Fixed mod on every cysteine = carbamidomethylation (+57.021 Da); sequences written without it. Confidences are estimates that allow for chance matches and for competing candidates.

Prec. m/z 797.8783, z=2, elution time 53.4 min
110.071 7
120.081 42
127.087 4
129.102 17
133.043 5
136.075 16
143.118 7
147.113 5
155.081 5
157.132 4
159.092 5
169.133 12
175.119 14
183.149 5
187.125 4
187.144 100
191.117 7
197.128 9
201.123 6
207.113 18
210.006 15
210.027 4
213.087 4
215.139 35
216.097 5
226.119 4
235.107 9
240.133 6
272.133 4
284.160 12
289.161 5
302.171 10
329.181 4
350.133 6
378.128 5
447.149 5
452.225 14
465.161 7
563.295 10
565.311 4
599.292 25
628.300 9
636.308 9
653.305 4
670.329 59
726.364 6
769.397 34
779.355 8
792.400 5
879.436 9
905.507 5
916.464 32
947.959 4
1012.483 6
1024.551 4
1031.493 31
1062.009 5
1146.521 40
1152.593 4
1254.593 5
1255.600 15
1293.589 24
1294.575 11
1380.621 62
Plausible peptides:
1) TLSFDDFVAFYNR: 99%
PTMs: none
Molecular formula: C75H103N17O22
Precursor error: -2.7 ppm
Share of listed intensity explained: 71%
Backbone bonds with an ion: 11 of 12
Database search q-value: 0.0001
Organism: Toxoplasma gondii
Measured neutral mass: 1593.742 Da
Assignments:
120.081,imm. F
136.075,imm. Y
175.119,y1
187.144,a2
197.128,b2-H2O
201.123,int(LS)
207.113,int(SF-CO)
215.139,b2
235.107,int(SF)
272.133,y2-NH3
284.160,b3-H2O
289.161,y2
302.171,b3
350.133,int(SFD)
378.128,int(FDD)
452.225,y3
465.161,int(SFDD)
599.292,y4
653.305,y5-NH3
670.329,y5
769.397,y6
916.464,y7
1031.493,y8
1146.521,y9
1293.589,y10
1380.621,y11

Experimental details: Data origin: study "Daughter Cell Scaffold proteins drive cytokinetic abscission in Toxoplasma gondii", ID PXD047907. The sample was taken from Toxoplasma gondii GT1. Tachyzoite lysates immunoprecipitated with anti-HA (Protein A beads); inputs urea/trypsin digested, IPs digested with iST kit (Trypsin/LysC); nanoLC C18 90 min gradient on Q Exactive HF, DDA top20 HCD. Experimental condition: material: tachyzoites. Digestion of the proteins employed trypsin.